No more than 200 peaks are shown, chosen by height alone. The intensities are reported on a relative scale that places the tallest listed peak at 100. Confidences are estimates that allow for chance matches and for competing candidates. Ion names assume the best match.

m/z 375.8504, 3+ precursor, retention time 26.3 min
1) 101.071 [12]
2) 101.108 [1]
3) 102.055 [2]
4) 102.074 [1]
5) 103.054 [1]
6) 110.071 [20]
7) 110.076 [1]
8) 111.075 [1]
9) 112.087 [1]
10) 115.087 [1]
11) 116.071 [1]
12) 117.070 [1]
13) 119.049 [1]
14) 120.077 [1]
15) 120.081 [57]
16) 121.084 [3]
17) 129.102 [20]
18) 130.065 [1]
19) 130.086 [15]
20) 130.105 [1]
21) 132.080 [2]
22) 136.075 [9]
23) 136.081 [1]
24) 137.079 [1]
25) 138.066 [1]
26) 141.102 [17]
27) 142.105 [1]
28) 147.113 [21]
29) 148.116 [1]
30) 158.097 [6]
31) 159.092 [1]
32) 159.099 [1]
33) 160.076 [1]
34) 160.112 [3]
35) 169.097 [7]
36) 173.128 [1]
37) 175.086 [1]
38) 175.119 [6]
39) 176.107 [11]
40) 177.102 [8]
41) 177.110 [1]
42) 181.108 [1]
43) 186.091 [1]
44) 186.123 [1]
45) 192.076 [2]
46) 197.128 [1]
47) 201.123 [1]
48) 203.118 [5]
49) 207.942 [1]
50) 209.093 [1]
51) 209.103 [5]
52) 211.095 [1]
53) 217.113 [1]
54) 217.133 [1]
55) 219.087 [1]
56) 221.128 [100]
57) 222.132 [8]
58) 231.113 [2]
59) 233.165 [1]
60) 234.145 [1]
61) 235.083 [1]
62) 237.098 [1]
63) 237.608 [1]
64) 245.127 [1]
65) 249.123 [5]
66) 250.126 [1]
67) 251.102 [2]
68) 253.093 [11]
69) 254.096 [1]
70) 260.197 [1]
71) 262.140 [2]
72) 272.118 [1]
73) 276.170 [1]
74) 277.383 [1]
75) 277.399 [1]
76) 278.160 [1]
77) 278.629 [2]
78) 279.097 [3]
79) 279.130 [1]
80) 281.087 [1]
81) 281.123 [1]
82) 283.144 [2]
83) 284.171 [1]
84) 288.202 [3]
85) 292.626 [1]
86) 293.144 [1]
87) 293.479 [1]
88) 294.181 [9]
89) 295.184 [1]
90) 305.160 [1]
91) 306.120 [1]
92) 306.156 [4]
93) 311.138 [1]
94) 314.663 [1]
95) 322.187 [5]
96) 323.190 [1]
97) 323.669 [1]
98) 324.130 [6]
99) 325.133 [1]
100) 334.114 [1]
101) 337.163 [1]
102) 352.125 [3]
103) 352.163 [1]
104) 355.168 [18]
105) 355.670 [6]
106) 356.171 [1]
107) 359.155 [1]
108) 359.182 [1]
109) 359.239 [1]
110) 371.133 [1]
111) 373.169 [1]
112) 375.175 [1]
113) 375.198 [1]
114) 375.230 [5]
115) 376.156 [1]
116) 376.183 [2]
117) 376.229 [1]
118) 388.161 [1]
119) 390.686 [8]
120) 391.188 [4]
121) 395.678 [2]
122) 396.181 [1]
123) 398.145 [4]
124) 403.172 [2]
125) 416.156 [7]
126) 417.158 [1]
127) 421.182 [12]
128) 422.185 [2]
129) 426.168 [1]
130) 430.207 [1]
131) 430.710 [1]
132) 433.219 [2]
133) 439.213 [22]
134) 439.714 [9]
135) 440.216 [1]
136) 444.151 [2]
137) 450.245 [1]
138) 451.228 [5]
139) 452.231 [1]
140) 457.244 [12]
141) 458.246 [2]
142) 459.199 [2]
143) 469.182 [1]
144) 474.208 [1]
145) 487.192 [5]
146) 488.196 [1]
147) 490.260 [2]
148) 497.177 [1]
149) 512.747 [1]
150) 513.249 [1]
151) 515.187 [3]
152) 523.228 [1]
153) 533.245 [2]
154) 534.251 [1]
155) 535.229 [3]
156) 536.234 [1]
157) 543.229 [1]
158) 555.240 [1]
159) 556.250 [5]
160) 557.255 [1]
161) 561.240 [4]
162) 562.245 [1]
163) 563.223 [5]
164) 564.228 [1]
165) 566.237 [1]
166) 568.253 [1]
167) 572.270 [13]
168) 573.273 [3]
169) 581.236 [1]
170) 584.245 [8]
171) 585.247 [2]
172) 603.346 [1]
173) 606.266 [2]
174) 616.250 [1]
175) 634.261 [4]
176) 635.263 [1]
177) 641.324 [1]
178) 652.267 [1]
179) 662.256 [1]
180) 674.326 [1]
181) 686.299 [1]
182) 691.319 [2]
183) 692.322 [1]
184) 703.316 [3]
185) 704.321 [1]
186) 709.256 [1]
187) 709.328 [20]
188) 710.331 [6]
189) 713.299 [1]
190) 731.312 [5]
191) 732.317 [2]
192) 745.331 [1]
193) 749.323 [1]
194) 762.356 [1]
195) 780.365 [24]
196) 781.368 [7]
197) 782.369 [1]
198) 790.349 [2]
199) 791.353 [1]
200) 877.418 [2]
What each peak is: 147.113: y1; 294.181: y2; 457.244: y3; 572.270: y4; 709.328: y5; 355.168: y5(2+); 780.365: y6; 390.686: y6(2+); 877.418: y7; 439.213: y7(2+); 293.144: y7(3+); 512.747: y8(2+); 249.123: b2; 129.102: y1-H2O; 130.086: y1-NH3; 276.170: y2-H2O; 555.240: y4-NH3; 691.319: y5-H2O; 762.356: y6-H2O; 430.207: y7-H2O(2+); 231.113: b2-H2O; 221.128: a2; 141.102: internal PA-CO; 169.097: internal PA; 181.108: internal AH-CO; 209.103: internal AH; 217.133: internal FP-CO; 245.127: internal FP; 251.102: internal DY-CO; 253.093: internal HD; 279.097: internal DY; 283.144: internal YF-CO; 306.156: internal PAH; 311.138: internal YF; 324.130: internal AHD; 416.156: internal HDY; 421.182: internal PAHD; 426.168: internal DYF; 487.192: internal AHDY; 563.223: internal HDYF; 584.245: internal PAHDY; 731.312: internal PAHDYF; 101.108: immonium K; 110.071: immonium H; 120.081: immonium F; 136.075: immonium Y; 111.075: immonium H iso1; 121.084: immonium F iso1; 130.105: y1-H2O iso1; 137.079: immonium Y iso1; 142.105: internal PA-CO iso1; 148.116: y1 iso1; 222.132: a2 iso1; 250.126: b2 iso1; 254.096: internal HD iso1; 295.184: y2 iso1; 325.133: internal AHD iso1; 355.670: y5(2+) iso1; 356.171: y5(2+) iso2; 391.188: y6(2+) iso1; 417.158: internal HDY iso1; 422.185: internal PAHD iso1; 430.710: y7-H2O(2+) iso1; 439.714: y7(2+) iso1; 440.216: y7(2+) iso2; 458.246: y3 iso1; 488.196: internal AHDY iso1; 564.228: internal HDYF iso1; 573.273: y4 iso1; 585.247: internal PAHDY iso1; 692.322: y5-H2O iso1; 710.331: y5 iso1; 732.317: internal PAHDYF iso1; 781.368: y6 iso1; 782.369: y6 iso2
Assignment: TFPAHDYFK (0.99)
Mods: none
Elemental formula: C55H72N12O14
Calculated mass: 1124.5291 Da
Precursor error: +0.2 ppm
Share of listed intensity explained: 74%
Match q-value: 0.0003

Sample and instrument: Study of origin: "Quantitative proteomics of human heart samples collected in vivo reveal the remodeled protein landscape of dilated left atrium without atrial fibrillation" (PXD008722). The specimen is from Homo sapiens. Sample conditions: material: right atrium biopsy; clinical group: mitral valve regurgitation; fraction: 8. Protease used: trypsin. Fragmentation: HCD; instrument: Q Exactive.